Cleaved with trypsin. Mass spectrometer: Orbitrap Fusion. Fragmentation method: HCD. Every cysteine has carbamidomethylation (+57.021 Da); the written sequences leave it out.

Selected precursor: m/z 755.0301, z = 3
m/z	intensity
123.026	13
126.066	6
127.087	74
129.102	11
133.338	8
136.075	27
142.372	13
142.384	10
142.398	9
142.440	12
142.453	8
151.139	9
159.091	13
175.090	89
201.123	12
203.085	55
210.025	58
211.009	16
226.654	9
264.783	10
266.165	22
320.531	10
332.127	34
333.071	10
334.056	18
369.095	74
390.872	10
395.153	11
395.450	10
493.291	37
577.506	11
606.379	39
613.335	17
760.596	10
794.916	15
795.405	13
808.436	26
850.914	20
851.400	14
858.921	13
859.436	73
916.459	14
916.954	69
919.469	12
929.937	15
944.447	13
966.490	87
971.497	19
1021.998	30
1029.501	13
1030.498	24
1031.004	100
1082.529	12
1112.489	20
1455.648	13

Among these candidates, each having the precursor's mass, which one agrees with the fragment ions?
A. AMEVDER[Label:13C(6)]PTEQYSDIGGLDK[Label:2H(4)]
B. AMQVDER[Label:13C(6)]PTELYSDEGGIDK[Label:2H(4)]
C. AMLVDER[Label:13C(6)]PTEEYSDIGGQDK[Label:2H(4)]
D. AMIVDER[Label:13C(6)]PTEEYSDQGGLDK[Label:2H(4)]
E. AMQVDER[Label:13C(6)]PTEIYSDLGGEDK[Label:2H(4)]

AMEVDER[Label:13C(6)]PTEQYSDIGGLDK[Label:2H(4)], labeled A. Matched ions (b and y): 14 for A, 6 for B, 4 for C, 5 for D and 5 for E.

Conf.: high
Peak assignments:
mz,ion
136.08,Imm-Y
151.14,y(1)
175.09,a(2)
203.09,b(2)
266.17,y(2)
332.13,b(3)
493.29,y(5)
606.38,y(6)
794.92,y(14)(2+)
808.44,y(8)
850.91,y(15)-NH3(2+)
859.44,y(15)(2+)
916.95,y(16)(2+)
966.49,y(17)(2+)
971.50,y(9)
1022.00,y(18)-H2O(2+)
1031.00,y(18)(2+)
1082.53,y(10)-NH3
1455.65,b(12)